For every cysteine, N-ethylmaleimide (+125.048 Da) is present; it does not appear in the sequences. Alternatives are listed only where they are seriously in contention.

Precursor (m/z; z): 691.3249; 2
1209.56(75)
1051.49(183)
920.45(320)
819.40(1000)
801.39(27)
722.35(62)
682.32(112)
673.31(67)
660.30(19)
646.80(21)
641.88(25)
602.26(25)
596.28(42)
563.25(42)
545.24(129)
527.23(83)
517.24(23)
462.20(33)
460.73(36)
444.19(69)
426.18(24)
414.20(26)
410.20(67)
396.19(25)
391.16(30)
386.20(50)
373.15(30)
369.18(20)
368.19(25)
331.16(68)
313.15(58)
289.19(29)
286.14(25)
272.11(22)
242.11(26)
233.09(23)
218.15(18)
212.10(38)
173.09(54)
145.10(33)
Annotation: 218.15 y2, 289.19 y3, 722.35 y8, 819.40 y9, 410.20 y9^2+, 920.45 y10, 460.73 y10^2+, 1051.49 y11, 1209.56 y13, 173.09 b2, 331.16 b4, 462.20 b5, 563.25 b6, 660.30 b7, 801.39 y9-18, 517.24 y11-18^2+, 596.28 y13-18^2+, 646.80 y14-18^2+, 212.10 b3-18, 313.15 b4-18, 444.19 b5-18, 545.24 b6-18, 145.10 a2, 682.32 precursor-18^2+, 233.09 internal TM, 391.16 internal TGTM
Call: ATGTMTPGGSTMAAK (near certain, 99%)
Calculated monoisotopic mass: 1380.6377 Da
Mass error: -1.8 ppm
Matched intensity: 85%

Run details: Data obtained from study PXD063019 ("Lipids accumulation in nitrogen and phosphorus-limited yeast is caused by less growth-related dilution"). Species listed for the study: Yarrowia lipolytica and Rhodotorula toruloides. Recorded for this sample: strain: IFO0880; material: cells; method: label-free data-dependent acquisition, Orbitrap Fusion Lumos. The enzyme used for digestion was trypsin. The fragmentation method was HCD.